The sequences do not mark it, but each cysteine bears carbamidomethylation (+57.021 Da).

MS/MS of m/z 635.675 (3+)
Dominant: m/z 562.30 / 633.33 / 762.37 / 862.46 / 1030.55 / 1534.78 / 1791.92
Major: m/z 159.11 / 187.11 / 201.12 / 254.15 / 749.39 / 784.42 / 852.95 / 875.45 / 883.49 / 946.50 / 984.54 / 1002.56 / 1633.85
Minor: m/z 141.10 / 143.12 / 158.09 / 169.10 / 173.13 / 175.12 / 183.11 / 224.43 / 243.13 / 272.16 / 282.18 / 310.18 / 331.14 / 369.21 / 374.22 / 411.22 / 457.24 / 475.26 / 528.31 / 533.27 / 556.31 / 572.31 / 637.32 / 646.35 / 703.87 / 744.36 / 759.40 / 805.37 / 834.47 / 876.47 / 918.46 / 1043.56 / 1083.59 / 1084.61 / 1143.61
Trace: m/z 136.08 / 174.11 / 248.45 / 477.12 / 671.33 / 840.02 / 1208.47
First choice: ISAVQDIIPALEASTQAR plus a sodium ion in place of a proton (+21.982 Da), site not determined (confidence 90%)
Peak assignments:
175.12  y1
374.22  y3
475.26  y4
562.30  y5
633.33  y6
762.37  y7
875.45  y8
946.50  y9
1043.56  y10
703.87  y13++
1534.78  y14
1633.85  y15
852.95  y16++
1791.92  y17
201.12  b2
272.16  b3
749.39  b7
862.46  b8
1030.55  b10
158.09  y1-NH3
457.24  y4-H2O
744.36  y7-H2O
759.40  y14-NH3++
183.11  b2-H2O
254.15  b3-H2O
173.13  a2
834.47  a8
1002.56  a10
141.10  internal PA-CO
169.10  internal PA
243.13  internal LE
282.18  internal IPA
411.22  internal PALE

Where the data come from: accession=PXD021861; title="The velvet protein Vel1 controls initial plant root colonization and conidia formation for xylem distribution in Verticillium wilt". Biological source: Verticillium dahliae JR2. Recorded for this sample: strain: JR2; material: mycelium; medium: potato dextrose medium; time: 72 h growth; extract: GFP-Trap affinity pull-down. Proteolysis was carried out with trypsin. The data come from Q Exactive HF. Where isotope peaks gave a fragment's charge, it was converted to its singly charged m/z.